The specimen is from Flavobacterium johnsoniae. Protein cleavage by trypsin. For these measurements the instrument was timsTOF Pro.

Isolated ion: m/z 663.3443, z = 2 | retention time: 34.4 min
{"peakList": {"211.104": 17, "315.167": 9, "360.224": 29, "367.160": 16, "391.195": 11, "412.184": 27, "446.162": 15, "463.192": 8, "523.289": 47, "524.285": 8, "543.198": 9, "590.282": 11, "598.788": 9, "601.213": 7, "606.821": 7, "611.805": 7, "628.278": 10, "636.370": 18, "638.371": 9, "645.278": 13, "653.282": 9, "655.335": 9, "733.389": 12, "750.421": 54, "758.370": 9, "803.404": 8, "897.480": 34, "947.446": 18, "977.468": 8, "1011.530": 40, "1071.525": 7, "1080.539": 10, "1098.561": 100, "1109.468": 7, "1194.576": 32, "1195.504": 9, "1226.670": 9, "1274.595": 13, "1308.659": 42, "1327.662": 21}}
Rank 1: LNSNFNLYNVK 0.99
Chemical formula: C60H92N16O18
Precursor error: -2.6 ppm
Cleavages seen: 7 of 10
Source protein: Outer membrane receptor for ferrienterochelin and colicins (SAMN05444388_102341, A0A1M5J1B1)
Protein positions: 656-666
Species: Flavobacterium johnsoniae
Annotation:
b2-NH3	211.10
b3	315.17
y3	360.22
b4-NH3	412.18
int. NSNF	463.19
y4	523.29
y5	636.37
y6-NH3	733.39
y6	750.42
b7	803.40
y7	897.48
y8	1011.53
y9-H2O	1080.54
y9	1098.56
y10-H2O	1194.58